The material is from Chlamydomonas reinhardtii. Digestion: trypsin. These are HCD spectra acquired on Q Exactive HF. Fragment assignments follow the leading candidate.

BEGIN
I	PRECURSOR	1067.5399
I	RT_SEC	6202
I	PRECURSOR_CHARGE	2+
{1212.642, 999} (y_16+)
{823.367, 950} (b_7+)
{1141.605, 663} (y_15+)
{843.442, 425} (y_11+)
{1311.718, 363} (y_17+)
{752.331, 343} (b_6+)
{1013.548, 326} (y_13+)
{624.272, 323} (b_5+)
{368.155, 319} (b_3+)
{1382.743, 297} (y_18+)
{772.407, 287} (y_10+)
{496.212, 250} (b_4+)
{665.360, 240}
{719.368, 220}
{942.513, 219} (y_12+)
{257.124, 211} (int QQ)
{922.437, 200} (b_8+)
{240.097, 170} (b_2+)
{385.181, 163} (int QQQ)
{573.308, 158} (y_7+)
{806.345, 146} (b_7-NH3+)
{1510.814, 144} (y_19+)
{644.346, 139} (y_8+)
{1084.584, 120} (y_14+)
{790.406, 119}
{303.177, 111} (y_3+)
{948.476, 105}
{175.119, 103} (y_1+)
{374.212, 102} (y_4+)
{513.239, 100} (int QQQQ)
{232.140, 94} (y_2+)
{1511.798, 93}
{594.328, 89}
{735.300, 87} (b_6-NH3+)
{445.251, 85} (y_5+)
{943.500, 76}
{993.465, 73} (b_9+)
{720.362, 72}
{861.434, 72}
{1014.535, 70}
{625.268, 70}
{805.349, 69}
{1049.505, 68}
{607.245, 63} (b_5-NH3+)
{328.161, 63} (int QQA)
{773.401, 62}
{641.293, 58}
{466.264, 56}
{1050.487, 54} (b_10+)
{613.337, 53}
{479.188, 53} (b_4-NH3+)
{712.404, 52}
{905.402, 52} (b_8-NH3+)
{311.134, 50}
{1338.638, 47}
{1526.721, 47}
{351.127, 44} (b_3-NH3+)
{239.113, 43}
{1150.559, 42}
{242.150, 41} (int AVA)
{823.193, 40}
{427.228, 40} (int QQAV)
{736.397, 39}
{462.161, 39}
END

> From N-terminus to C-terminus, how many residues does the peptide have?
A total of 24 residues.

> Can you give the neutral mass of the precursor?
First m/z − 1.00728, then × 2: 2133.065 Da.

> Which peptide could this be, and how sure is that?
(-17.03)-QQQQQQAVAGAAVAGAAGAAAAGR (firm, 99%)

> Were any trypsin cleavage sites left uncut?
None present.

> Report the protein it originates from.
Uncharacterized protein (CHLRE_02g144001v5, A0A2K3E3X1), residues 1064 to 1087.

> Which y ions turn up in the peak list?
y1, y2, y3, y4, y5, y7, y8, y10, y11, y12, y13, y14, y15, y16, y17, y18 and y19.

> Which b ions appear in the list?
b2, b3, b4, b5, b6, b7, b8, b9 and b10.